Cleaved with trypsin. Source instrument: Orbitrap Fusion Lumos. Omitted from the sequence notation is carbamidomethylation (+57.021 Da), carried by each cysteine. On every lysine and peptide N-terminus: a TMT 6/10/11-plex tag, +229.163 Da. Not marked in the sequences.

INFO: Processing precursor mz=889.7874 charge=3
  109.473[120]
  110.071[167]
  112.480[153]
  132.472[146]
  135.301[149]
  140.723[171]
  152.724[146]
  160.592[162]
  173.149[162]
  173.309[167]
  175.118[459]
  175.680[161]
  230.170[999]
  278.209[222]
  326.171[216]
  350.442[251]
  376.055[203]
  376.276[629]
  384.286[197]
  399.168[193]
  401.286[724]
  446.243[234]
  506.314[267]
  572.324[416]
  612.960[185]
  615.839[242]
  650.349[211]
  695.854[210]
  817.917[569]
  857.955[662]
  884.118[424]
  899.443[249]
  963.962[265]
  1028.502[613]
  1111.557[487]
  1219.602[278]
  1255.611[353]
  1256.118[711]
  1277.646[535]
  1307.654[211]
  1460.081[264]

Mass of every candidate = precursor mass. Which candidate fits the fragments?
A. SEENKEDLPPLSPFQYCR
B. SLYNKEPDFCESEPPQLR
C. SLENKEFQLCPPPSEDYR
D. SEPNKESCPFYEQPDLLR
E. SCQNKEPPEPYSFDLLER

It is D, SEPNKESCPFYEQPDLLR. b and y ions that find a matching peak: 3 for A, 1 for B, 1 for C, 11 for D and 1 for E.

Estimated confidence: 99%
Peak identities:
y1	175.12
y3	401.29
y10	1277.65
y16^2	1111.56
b2	446.24
b6^2	572.32
b7^2	615.84
b8^2	695.85
b10^2	817.92
b11^2	899.44
b12^2	963.96
precursor-17^3	884.12
internal-PDL	326.17
tag ion	230.17